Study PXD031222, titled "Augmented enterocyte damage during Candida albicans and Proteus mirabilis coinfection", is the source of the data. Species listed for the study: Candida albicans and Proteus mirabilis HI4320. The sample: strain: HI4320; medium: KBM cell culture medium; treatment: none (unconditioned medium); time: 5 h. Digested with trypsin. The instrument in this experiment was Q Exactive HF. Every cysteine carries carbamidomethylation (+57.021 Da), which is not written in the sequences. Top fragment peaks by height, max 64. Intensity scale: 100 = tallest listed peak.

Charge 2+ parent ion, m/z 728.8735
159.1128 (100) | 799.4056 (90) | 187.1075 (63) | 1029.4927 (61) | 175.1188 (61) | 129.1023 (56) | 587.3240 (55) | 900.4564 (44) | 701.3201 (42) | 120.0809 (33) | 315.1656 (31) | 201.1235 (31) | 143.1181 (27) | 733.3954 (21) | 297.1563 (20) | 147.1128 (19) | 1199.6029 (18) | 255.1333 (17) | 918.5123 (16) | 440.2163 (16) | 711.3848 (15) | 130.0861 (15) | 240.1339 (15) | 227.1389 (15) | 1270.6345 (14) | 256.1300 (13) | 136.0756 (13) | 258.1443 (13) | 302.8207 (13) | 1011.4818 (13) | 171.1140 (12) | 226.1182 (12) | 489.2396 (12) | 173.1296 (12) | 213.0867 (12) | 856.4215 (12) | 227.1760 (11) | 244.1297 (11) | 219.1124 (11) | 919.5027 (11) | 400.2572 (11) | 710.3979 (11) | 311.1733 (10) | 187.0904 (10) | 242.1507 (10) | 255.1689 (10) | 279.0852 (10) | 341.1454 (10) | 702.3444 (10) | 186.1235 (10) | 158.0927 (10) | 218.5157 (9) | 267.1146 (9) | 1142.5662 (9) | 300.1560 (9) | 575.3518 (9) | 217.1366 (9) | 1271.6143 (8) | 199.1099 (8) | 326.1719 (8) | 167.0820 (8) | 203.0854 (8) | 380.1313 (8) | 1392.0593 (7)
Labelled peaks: {"143.1181": "int(VA-CO)", "158.0927": "y1-NH3", "159.1128": "a2", "171.1140": "int(VA)", "175.1188": "y1", "187.1075": "b2", "213.0867": "int(PD)", "240.1339": "b3-H2O", "242.1507": "int(AGI)", "258.1443": "b3", "297.1563": "b4-H2O", "300.1560": "int(GIE)", "315.1656": "b4", "341.1454": "int(PDQ)", "587.3240": "y5", "702.3444": "y6", "799.4056": "y7", "900.4564": "y8", "1011.4818": "y9-H2O", "1029.4927": "y9", "1199.6029": "y11", "1270.6345": "y12"}
Call: SVAGIETPDQNAVR (secure)
Elemental formula: C60H101N19O23 | Mass error: +0.5 ppm | Matched intensity: 54% | Cleavages seen: 9 of 13 | Observed mass: 1455.732 Da